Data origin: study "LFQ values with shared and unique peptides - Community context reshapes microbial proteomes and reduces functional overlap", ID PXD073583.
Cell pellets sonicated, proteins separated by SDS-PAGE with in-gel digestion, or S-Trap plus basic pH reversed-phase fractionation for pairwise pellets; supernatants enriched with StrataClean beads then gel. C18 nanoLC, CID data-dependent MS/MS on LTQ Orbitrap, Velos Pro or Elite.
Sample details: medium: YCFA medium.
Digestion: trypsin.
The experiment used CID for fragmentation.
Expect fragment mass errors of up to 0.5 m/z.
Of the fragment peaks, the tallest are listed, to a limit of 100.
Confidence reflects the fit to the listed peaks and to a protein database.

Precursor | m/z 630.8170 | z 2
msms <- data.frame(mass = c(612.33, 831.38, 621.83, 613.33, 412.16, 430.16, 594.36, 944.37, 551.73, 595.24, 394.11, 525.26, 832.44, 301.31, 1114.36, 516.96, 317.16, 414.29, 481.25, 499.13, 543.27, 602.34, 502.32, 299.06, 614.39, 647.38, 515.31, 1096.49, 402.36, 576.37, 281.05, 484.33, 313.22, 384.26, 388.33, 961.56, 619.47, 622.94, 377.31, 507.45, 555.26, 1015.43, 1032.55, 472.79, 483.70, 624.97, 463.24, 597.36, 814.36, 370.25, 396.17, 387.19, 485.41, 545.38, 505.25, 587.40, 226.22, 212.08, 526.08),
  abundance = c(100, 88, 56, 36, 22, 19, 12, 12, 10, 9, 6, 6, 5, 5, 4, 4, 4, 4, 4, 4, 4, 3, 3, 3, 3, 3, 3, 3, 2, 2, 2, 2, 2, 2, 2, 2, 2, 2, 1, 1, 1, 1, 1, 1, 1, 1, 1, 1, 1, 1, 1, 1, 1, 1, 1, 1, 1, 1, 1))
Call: SAGTLPDNGAMVK
Conf.: secure, 99%
Alternatives: none close
Mods: none
Error: +1.2 ppm
Matched intensity: 49%
Bonds covered: 4 of 12
From protein: Phosphoglucomutase (SAMN02745229_01555, A0A1M5YL40)
Position in protein: 349-361
Observed mass: 1259.619 Da
Stretches of unproven order: S1-A2, G3-T4, P6-V12
Peak identities: 831.38 is y8 | 621.83 is precursor-H2O++ | 412.16 is b5-H2O | 430.16 is b5 | 944.37 is y9 | 551.73 is y11++ | 832.44 is y8 M+1 | 1114.36 is b12 | 317.16 is b4 | 499.13 is a6 | 602.34 is y6-NH3 | 299.06 is b4-H2O | 1096.49 is b12-H2O | 402.36 is a5